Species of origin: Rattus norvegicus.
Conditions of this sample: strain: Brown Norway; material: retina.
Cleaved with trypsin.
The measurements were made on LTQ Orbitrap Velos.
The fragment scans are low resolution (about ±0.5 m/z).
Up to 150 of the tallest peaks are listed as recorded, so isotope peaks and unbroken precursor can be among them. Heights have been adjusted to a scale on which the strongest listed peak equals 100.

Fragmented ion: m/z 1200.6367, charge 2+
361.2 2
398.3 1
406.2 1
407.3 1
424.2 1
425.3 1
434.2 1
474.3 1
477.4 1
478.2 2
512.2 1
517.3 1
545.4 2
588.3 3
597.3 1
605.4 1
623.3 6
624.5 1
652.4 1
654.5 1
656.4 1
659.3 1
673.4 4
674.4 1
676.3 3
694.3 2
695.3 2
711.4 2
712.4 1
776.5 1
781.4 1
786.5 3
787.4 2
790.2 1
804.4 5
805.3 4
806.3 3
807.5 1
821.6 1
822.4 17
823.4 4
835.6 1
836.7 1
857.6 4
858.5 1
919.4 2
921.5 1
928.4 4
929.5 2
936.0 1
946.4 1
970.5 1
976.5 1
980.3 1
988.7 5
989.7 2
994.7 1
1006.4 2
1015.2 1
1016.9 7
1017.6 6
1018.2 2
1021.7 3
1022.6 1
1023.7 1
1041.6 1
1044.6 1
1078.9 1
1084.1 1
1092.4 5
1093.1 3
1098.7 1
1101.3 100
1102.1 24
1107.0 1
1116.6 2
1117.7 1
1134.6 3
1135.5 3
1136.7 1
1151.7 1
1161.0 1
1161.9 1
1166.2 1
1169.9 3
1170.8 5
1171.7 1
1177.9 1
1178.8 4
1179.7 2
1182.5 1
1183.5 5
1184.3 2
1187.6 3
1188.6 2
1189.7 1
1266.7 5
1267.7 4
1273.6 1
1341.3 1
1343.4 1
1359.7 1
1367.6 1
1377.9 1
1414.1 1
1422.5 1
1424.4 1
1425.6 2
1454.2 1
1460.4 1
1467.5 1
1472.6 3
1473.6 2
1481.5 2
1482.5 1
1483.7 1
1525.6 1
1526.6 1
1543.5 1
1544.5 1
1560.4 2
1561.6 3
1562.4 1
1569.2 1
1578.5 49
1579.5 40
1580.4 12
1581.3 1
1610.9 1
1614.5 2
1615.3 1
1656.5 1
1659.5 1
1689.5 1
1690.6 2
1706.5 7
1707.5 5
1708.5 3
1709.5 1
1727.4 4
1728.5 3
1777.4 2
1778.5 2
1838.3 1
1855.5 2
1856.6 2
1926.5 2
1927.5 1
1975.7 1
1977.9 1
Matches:
  AQPAGPTAQPGGTAPGLAALQALGER	99%
Calculated monoisotopic mass: 2399.2557 Da | Intensity explained: 57% | Bond coverage: 13 of 25 | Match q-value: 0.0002 | Precursor neutral mass: 2399.259 Da | Residues whose order the peaks leave open: A1-Q2, P3-A4, P6-T7, P10-T13, A14-L17, A22-L23, G24-R26
Explained peaks: 1101.3 y24++; 1578.5 y17; 1579.5 y17 isotope; 822.4 b9; 1016.9 y22++; 623.3 b7; 804.4 b9-H2O; 988.7 y21++; 1266.7 y13; 673.4 y6; 823.4 b9 isotope; 857.6 y8; 1267.7 y13 isotope; 928.4 y9; 1134.6 b13; 1472.6 b17; 1187.6 b14-H2O; 786.5 y7; 676.3 b8-H2O; 1135.5 b13 isotope; 694.3 b8; 361.2 y3; 545.4 y5; 929.5 y9 isotope; 1473.6 b17 isotope; 1188.6 b14-H2O isotope; 624.5 b7 isotope; 858.5 y8 isotope; 674.4 y6 isotope